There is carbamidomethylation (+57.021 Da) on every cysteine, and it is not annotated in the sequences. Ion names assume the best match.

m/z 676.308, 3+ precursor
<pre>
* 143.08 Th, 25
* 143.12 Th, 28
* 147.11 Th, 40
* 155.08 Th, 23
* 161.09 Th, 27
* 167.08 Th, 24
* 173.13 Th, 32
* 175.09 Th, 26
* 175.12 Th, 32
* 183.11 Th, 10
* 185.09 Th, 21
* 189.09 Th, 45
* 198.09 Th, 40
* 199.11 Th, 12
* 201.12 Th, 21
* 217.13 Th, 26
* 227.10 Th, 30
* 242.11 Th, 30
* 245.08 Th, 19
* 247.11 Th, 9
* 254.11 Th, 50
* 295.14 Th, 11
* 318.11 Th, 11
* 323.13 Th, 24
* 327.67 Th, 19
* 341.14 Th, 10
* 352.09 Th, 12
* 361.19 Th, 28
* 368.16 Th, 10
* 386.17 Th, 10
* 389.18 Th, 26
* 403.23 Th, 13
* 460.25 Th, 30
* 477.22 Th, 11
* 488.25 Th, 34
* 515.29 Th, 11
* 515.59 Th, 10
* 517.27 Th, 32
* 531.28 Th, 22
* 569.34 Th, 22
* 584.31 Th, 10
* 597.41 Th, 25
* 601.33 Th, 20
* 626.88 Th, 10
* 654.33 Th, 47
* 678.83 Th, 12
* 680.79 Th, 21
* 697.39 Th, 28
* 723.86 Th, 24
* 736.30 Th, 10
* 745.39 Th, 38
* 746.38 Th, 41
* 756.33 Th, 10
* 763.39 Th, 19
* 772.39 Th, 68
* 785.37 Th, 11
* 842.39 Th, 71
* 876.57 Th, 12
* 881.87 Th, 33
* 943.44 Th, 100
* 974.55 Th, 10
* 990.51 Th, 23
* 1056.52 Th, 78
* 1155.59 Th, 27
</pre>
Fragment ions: y1 147.11, a2 161.09, b2 189.09, y2-NH3 201.12, int. PGS 242.11, y6++ 327.67, b3-H2O 352.09, b4-H3PO4 386.17, int. PGSF 389.18, y4 403.23, int. PGSFV 488.25, y5 517.27, int. PGSFVL 601.33, y6 654.33, y14++ 723.86, y15-H2O++ 763.39, y15++ 772.39, y7 785.37, y8 842.39, y9 943.44, y10 1056.52, y11 1155.59
Match: STT(+79.97)NPGSFVLTGMHNGQAK
Estimated confidence: weak
Other contenders: S(+79.97)TTNPGSFVLTGMHNGQAK [very weak]; ST(+79.97)TNPGSFVLTGMHNGQAK [very weak]
Measured neutral mass: 2025.902 Da

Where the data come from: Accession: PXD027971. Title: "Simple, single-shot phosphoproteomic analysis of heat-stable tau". The study covers Macaca mulatta and Rattus norvegicus. The protease here was trypsin. MS used: Q Exactive.